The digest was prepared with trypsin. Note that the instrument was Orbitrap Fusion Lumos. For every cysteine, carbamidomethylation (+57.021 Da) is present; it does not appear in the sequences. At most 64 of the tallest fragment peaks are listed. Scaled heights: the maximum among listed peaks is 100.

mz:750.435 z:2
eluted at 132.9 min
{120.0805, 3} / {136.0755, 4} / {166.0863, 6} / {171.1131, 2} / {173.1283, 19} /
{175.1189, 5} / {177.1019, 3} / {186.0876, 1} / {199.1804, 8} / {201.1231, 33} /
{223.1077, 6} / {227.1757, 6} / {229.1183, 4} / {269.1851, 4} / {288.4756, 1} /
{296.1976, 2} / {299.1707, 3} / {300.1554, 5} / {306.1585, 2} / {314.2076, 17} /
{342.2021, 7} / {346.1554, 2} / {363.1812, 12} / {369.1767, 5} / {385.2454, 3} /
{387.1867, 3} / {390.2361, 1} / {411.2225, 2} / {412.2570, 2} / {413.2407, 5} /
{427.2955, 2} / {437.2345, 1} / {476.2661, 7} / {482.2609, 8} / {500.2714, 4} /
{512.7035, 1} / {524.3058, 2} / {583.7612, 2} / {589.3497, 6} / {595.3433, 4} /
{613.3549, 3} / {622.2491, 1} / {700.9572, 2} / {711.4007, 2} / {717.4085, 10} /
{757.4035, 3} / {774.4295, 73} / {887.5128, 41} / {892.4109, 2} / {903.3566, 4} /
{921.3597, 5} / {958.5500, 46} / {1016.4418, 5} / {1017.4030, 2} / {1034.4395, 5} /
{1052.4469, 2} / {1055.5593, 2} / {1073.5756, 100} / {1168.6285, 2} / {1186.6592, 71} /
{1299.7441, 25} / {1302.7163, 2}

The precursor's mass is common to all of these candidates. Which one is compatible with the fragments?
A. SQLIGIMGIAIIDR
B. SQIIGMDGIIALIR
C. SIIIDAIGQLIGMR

C, sequence SIIIDAIGQLIGMR. Ion types: b and y; matched: 1 for A, 1 for B and 16 for C.

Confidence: 0.99
Ion assignments: IG internal 171.1131, a2 173.1283, y1 175.1189, GQ internal 186.0876, II-CO internal 199.1804, b2 201.1231, II internal 227.1757, ID internal 229.1183, b3-H2O 296.1976, IGQ internal 299.1707, IDA internal 300.1554, y2 306.1585, b3 314.2076, IID internal 342.2021, y3-NH3 346.1554, y3 363.1812, IGQL internal 412.2570, IIDA internal 413.2407, b4 427.2955, y4 476.2661, b5-H2O 524.3058, y5 589.3497, b6-H2O 595.3433, b6 613.3549, y6 717.4085, y7-NH3 757.4035, y7 774.4295, y8 887.5128, y9 958.5500, y10-H2O 1055.5593, y10 1073.5756, y11 1186.6592, y12 1299.7441